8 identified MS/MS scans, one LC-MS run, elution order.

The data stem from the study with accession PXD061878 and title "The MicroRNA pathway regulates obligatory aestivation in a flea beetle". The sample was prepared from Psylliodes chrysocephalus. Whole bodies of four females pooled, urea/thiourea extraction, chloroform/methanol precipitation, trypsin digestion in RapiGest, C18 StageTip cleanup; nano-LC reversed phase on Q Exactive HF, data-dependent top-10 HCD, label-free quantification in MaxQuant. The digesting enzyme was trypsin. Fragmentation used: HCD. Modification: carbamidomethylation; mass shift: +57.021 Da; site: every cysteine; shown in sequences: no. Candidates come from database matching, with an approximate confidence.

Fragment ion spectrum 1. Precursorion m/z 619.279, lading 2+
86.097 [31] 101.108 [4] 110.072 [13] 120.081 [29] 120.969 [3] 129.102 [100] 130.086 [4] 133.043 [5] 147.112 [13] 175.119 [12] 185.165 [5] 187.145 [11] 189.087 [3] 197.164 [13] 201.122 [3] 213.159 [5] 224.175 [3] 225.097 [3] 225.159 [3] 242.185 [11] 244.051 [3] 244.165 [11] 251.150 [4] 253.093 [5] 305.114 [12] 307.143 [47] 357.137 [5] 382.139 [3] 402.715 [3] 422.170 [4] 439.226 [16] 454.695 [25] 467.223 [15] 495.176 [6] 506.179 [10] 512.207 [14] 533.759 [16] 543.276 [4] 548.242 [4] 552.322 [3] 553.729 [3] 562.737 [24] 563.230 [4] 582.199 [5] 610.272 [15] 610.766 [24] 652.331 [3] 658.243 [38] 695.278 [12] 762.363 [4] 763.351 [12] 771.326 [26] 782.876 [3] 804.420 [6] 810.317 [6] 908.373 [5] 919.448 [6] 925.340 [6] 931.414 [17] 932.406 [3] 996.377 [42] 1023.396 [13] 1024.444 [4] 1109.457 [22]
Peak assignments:
m/z 147.112: y1+
m/z 307.143: y2+
m/z 422.170: y3+
m/z 582.199: y4+
m/z 695.278: y5+
m/z 810.317: y6+
m/z 925.340: y7+
m/z 996.377: y8+
m/z 1109.457: y9+
m/z 242.185: b2+
m/z 543.276: b5+
m/z 931.414: b8+
m/z 129.102: y1-H2O+
m/z 130.086: y1-NH3+
m/z 224.175: b2-H2O+
m/z 225.159: b2-NH3+
m/z 101.108: a1+
m/z 610.272: prec-H2O++
m/z 610.766: prec-NH3++
m/z 86.097: Imm-L/I
m/z 133.043: Imm-C(cam)
Assignment: KLADDLCDCK [0.99]
Species: Psylliodes chrysocephalus

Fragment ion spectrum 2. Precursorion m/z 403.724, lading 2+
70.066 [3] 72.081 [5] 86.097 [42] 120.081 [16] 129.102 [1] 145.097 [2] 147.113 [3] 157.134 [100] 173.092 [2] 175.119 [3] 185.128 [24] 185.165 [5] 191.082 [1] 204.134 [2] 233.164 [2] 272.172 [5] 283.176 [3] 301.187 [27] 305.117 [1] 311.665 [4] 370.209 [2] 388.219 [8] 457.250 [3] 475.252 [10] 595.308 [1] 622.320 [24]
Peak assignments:
m/z 147.113: y1+
m/z 204.134: y2+
m/z 301.187: y3+
m/z 388.219: y4+
m/z 475.252: y5+
m/z 622.320: y6+
m/z 311.665: y6++
m/z 185.128: b2+
m/z 129.102: y1-H2O+
m/z 283.176: y3-H2O+
m/z 370.209: y4-H2O+
m/z 157.134: a2+
m/z 70.066: Imm-P
m/z 86.097: Imm-L/I
m/z 120.081: Imm-F
Assignment: AIFSSPGK [0.99]
Species: Psylliodes chrysocephalus

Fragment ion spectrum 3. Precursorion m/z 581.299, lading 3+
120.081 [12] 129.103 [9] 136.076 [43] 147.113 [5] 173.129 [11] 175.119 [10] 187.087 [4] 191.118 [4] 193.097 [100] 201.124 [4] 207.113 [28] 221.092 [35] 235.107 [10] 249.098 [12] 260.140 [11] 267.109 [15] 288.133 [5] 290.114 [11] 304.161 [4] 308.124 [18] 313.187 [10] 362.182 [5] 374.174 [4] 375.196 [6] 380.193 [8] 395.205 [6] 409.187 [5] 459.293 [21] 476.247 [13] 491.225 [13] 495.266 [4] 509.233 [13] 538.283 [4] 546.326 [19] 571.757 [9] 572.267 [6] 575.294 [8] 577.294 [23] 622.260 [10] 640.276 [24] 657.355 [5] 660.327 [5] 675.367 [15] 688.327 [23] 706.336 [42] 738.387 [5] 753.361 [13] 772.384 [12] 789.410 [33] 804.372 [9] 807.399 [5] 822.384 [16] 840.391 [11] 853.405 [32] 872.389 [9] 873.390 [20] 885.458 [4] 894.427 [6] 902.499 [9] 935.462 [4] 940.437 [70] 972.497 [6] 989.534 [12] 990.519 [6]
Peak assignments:
m/z 147.113: y1+
m/z 459.293: y4+
m/z 546.326: y5+
m/z 675.367: y6+
m/z 789.410: y7+
m/z 395.205: y7++
m/z 902.499: y8+
m/z 989.534: y9+
m/z 495.266: y9++
m/z 738.387: y13++
m/z 538.283: y14+++
m/z 267.109: b2+
m/z 380.193: b3+
m/z 509.233: b4+
m/z 640.276: b5+
m/z 753.361: b6+
m/z 840.391: b7+
m/z 129.103: y1-H2O+
m/z 657.355: y6-H2O+
m/z 772.384: y7-NH3+
m/z 885.458: y8-NH3+
m/z 972.497: y9-NH3+
m/z 249.098: b2-H2O+
m/z 362.182: b3-H2O+
m/z 491.225: b4-H2O+
m/z 622.260: b5-H2O+
m/z 822.384: b7-H2O+
m/z 935.462: b8-H2O+
m/z 575.294: prec-H2O+++
m/z 313.187: int(PSK)
m/z 374.174: int(LEM)
Assignment: EHLEMISLNESPSKK [0.99]
Species: Psylliodes chrysocephalus

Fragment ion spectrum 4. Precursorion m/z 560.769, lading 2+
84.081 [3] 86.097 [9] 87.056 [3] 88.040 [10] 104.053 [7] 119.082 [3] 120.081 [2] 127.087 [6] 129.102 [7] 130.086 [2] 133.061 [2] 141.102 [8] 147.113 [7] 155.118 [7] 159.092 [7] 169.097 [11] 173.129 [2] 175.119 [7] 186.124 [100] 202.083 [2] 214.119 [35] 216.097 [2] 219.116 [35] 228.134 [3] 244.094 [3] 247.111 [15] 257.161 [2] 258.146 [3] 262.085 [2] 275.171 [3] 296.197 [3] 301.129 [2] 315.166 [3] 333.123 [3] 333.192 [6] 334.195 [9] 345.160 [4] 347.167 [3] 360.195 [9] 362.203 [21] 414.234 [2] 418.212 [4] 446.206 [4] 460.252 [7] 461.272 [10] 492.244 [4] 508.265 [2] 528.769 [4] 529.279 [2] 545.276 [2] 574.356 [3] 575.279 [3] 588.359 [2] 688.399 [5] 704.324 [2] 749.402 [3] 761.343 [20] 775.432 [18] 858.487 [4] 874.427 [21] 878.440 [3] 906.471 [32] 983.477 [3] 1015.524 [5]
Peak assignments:
m/z 175.119: y1+
m/z 347.167: y3+
m/z 460.252: y4+
m/z 575.279: y5+
m/z 704.324: y6+
m/z 761.343: y7+
m/z 874.427: y8+
m/z 247.111: b2+
m/z 360.195: b3+
m/z 296.197: b3-CH4SO+
m/z 219.116: a2+
m/z 528.769: prec-CH4SO++
m/z 86.097: Imm-L/I
m/z 88.040: Imm-D
m/z 104.053: Imm-M
Assignment: M[+15.9949]VLGEDIGDR [0.99]
Species: Psylliodes chrysocephalus
Further peaks fit a co-eluting peptide: NVMSNIVSQK [z=2] - y1+ 147.113, b2+ 214.119, y2+ 275.171, b3+ 345.160, y3+ 362.203, y4+ 461.272, y5+ 574.356, y6+ 688.399, y7+ 775.432, y8+ 906.471

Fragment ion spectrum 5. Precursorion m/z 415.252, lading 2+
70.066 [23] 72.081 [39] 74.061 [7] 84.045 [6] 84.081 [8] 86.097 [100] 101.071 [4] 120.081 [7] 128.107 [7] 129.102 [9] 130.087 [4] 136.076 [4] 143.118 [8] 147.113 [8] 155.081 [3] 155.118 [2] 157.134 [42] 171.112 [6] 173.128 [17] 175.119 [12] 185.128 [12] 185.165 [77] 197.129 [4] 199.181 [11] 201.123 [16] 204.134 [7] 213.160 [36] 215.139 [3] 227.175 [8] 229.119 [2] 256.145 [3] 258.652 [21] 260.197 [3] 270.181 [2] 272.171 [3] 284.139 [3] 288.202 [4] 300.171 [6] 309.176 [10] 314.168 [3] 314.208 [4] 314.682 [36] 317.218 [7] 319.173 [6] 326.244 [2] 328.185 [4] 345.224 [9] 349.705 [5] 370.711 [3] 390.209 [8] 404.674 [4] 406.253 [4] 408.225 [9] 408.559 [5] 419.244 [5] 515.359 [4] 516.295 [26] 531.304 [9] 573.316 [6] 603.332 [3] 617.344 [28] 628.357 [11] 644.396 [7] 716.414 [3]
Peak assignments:
m/z 175.119: y1+
m/z 288.202: y2+
m/z 419.244: y3+
m/z 516.295: y4+
m/z 258.652: y4++
m/z 617.344: y5+
m/z 309.176: y5++
m/z 716.414: y6+
m/z 213.160: b2+
m/z 314.208: b3+
m/z 300.171: y5-H2O++
m/z 349.705: y6-H2O++
m/z 185.165: a2+
m/z 173.128: int(VT-CO)
m/z 201.123: int(VT)
m/z 70.066: Imm-P
m/z 72.081: Imm-V
m/z 74.061: Imm-T
m/z 86.097: Imm-L/I
Assignment: LVTPMLR [0.99]
Species: Psylliodes chrysocephalus

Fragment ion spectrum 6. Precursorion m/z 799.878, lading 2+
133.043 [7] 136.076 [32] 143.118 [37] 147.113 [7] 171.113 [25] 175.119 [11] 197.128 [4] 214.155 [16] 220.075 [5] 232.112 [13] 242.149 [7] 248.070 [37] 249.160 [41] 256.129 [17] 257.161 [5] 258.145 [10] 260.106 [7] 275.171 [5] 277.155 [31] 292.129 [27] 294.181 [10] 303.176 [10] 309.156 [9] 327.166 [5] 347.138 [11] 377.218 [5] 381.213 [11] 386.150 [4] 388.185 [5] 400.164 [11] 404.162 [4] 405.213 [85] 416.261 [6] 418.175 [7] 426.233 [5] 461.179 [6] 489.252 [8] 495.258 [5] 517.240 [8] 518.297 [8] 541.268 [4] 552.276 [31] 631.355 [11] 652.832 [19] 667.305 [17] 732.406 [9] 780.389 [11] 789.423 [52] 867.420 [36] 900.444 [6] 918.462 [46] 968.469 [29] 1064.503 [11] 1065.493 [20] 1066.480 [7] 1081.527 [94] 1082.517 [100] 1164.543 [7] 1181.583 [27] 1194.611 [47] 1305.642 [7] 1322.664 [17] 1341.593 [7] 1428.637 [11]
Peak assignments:
m/z 147.113: y1+
m/z 294.181: y2+
m/z 381.213: y3+
m/z 495.258: y4+
m/z 552.276: y5+
m/z 667.305: y6+
m/z 780.389: y7+
m/z 867.420: y8+
m/z 968.469: y9+
m/z 1082.517: y10+
m/z 1181.583: y11+
m/z 1428.637: y13+
m/z 171.113: b2+
m/z 258.145: b3+
m/z 418.175: b4+
m/z 517.240: b5+
m/z 277.155: y2-NH3+
m/z 1064.503: y10-H2O+
m/z 1065.493: y10-NH3+
m/z 1164.543: y11-NH3+
m/z 400.164: b4-H2O+
m/z 143.118: a2+
m/z 489.252: a5+
m/z 347.138: int(SCV)
m/z 461.179: int(SCVN)
m/z 133.043: Imm-C(cam)
Assignment: GISCVNTSLDGNSFK [0.99]
Species: Psylliodes chrysocephalus
Further peaks fit a co-eluting peptide: IYQIYEGTSQIQR [z=2] - y1+ 175.119, y2+ 303.176, b3+ 405.213, y3+ 416.261, b4+ 518.297, y5+ 631.355, y7+ 789.423, y8+ 918.462, y9+ 1081.527, y10+ 1194.611, y11+ 1322.664

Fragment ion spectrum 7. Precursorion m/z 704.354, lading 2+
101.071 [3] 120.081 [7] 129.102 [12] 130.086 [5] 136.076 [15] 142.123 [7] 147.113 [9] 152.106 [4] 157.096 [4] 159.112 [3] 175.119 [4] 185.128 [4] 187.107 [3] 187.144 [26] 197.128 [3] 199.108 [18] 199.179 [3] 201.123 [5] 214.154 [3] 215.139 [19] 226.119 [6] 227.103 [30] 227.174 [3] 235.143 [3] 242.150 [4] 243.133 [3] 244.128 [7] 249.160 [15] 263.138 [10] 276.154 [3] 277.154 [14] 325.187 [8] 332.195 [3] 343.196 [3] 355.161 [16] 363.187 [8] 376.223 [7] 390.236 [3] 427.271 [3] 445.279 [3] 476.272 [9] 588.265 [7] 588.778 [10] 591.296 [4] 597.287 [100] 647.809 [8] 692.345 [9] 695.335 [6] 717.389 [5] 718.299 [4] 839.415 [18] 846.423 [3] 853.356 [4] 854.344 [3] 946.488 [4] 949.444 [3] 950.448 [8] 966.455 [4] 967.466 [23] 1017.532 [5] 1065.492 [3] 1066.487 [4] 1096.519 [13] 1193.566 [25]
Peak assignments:
m/z 147.113: y1+
m/z 853.356: y7+
m/z 966.455: y8+
m/z 1065.492: y9+
m/z 157.096: b2+
m/z 244.128: b3+
m/z 343.196: b4+
m/z 130.086: y1-NH3+
m/z 226.119: b3-H2O+
m/z 325.187: b4-H2O+
m/z 129.102: a2+
m/z 695.335: prec-H2O++
m/z 1066.487: y9+ M+1
Assignment: GVSVVICNGM[+15.9949]LDK [0.90]
Species: Psylliodes chrysocephalus

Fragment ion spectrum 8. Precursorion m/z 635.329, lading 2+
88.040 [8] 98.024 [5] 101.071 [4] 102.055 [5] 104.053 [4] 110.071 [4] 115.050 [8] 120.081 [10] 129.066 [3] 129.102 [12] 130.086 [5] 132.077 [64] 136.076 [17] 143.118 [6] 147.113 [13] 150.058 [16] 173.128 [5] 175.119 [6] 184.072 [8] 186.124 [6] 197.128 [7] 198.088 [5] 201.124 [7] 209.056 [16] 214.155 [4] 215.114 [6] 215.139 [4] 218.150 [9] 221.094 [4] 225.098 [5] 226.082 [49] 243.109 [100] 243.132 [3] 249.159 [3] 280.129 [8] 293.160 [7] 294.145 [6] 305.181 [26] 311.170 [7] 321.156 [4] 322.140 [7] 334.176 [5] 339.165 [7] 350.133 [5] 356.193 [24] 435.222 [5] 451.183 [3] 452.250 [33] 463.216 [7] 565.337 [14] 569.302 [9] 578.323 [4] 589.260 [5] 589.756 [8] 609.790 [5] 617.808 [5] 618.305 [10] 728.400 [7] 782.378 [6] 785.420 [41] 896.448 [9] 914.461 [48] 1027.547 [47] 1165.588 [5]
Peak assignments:
m/z 147.113: y1+
m/z 218.150: y2+
m/z 305.181: y3+
m/z 452.250: y4+
m/z 565.337: y5+
m/z 728.400: y6+
m/z 785.420: y7+
m/z 914.461: y8+
m/z 1027.547: y9+
m/z 243.109: b2+
m/z 356.193: b3+
m/z 129.102: y1-H2O+
m/z 130.086: y1-NH3+
m/z 201.124: y2-NH3+
m/z 435.222: y4-NH3+
m/z 896.448: y8-H2O+
m/z 569.302: y10-H2O++
m/z 225.098: b2-H2O+
m/z 226.082: b2-NH3+
m/z 339.165: b3-NH3+
m/z 215.114: a2+
m/z 215.139: int(LE-CO)
m/z 221.094: int(GY)
m/z 243.132: int(LE)
m/z 334.176: int(GYI)
m/z 350.133: int(EGY)
m/z 463.216: int(LEGY)
m/z 101.071: Imm-Q
m/z 102.055: Imm-E
m/z 120.081: Imm-F
m/z 136.076: Imm-Y
Assignment: NQLEGYIFSAK [0.99]
Species: Psylliodes chrysocephalus